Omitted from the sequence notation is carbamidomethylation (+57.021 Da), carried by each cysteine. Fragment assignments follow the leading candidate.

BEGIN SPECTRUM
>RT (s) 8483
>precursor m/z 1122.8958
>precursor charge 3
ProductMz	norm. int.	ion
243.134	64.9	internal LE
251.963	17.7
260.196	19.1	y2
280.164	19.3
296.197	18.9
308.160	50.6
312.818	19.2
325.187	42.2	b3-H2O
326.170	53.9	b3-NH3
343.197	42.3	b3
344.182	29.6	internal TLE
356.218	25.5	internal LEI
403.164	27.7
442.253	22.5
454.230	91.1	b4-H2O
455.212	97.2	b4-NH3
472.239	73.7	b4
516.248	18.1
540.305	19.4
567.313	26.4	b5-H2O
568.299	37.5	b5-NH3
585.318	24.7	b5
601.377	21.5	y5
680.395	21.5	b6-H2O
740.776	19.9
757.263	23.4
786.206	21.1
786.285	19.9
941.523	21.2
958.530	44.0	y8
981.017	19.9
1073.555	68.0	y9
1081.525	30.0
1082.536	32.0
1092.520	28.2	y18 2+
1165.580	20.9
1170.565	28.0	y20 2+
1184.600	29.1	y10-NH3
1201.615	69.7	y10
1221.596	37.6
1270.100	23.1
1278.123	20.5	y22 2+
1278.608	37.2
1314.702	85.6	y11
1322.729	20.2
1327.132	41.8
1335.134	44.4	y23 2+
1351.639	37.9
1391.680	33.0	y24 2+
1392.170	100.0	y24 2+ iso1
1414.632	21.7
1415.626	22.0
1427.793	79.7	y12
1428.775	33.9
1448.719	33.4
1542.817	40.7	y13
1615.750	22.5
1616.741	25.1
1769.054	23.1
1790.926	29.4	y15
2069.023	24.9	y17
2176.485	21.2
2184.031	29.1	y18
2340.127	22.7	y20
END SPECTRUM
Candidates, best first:
#1 QTLEILNNTGVDYDTFDILQDEEVRQGLK - very strong
PTMs: none
Share of listed intensity explained: 64%
Backbone bonds with an ion: 17 of 28
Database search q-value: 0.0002
Protein: Glutaredoxin 3 (GLRX3, A0A671W679)
Position in protein: 75-103
Protein's organism: Sparus aurata
Neutral mass: 3365.666 Da

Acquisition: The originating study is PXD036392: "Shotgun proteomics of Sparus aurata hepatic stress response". organism=Sparus aurata. Sample conditions: material: liver; trial: net handling; time: 45 days. Digest: trypsin. Data were collected on Q Exactive.